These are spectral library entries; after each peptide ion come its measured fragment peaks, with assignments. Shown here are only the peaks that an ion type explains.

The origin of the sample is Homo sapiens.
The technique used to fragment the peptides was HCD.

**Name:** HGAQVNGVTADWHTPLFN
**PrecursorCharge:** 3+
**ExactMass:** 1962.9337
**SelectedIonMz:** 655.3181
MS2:
110.0714=51 <immonium H> | 120.0808=100 <immonium F> | 133.0606=92 <y1> | 159.0912=12 <immonium W> |
183.1490=11 <internal-PL-28> | 195.0874=38 <b2> | 211.1437=12 <internal-PL> | 239.1134=10 <internal-HT> |
263.1021=31 <y2-17> | 280.1287=44 <y2> | 324.1451=14 <b7-17(2+)> | 332.6610=35 <b7(2+)> |
394.1824=36 <b4> | 425.1913=12 <internal-WHT> | 432.7198=10 <b9(2+)> | 490.2692=16 <y4> |
493.2546=33 <b5> | 540.2174=11 <internal-DWHT> | 607.2924=19 <b6> | 646.3027=11 <b7-18> |
647.2924=10 <b7-17> | 664.3145=83 <b7> | 687.3190=23 <b13(2+)> | 728.8377=16 <b14-18(2+)> |
729.3362=16 <b14-17(2+)> | 735.3890=10 <a8> | 737.8435=46 <b14(2+)> | 746.3593=9 <b8-17> |
763.3815=36 <b8> | 833.9055=13 <b16-18(2+)> | 834.4050=17 <b16-17(2+)> | 842.9106=26 <b16(2+)> |
1050.4950=30 <b11> | 1201.5620=14 <y10> | 1236.5737=23 <b12>
How sure: 99%

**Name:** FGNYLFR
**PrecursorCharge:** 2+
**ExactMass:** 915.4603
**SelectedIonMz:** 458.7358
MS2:
120.0807=100 <immonium F> | 136.0753=4 <immonium Y> | 158.0920=1 <y1-17> | 175.1186=15 <y1> |
177.1018=12 <a2> | 205.0967=15 <b2> | 250.1180=4 <internal-NY-28> | 278.1131=1 <internal-NY> |
305.1596=4 <y2-17> | 319.1393=8 <b3> | 322.1864=17 <y2> | 335.1332=3 <internal-GNY> |
435.2701=23 <y3> | 598.3325=25 <y4> | 695.3492=8 <y5-17> | 712.3754=35 <y5> |
752.3718=22 <y6-17> | 769.3963=65 <y6>
How sure: 99%